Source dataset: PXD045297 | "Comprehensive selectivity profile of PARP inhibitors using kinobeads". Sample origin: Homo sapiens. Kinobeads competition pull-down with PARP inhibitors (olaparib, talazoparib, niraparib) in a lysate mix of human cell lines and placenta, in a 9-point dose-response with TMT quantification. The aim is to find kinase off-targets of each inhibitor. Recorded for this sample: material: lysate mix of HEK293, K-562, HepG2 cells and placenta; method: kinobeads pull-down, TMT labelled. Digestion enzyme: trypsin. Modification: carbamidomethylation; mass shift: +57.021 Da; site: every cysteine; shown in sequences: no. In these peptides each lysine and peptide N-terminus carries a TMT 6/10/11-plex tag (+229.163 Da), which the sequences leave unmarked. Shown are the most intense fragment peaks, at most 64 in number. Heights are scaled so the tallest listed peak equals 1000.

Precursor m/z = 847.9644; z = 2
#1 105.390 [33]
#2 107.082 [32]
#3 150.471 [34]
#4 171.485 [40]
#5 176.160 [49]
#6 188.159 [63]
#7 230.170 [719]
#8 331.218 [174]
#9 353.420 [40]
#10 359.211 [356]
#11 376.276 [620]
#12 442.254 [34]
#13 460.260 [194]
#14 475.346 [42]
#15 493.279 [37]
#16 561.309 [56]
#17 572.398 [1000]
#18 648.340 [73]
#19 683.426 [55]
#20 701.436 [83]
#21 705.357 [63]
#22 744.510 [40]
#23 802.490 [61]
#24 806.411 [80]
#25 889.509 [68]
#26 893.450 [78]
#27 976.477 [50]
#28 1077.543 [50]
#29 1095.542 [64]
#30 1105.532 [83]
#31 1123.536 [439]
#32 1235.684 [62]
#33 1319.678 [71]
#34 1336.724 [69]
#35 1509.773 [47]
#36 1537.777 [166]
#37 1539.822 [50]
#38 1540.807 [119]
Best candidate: ETTSGTSTEPVK
Estimated confidence: firm
Close rivals: none
Modifications: only the fixed ones | Chemical formula: C66[13C]8H125N15[15N]2O27 | Mass error: +0.2 ppm | Bond coverage: 11 of 11 | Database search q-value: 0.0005 | Taxon: Homo sapiens | Order not shown by the fragments: none
Interpreted peaks:
230.170: cleaved tag
331.218: a1
359.211: b1
376.276: y1
442.254: b2-H2O
460.260: b2
475.346: y2
561.309: b3
572.398: y3
648.340: b4
683.426: y4-H2O
701.436: y4
705.357: b5
802.490: y5
806.411: b6
889.509: y6
893.450: b7
976.477: b8-H2O
1095.542: a9
1105.532: b9-H2O
1123.536: b9
1235.684: y10
1319.678: b11
1336.724: y11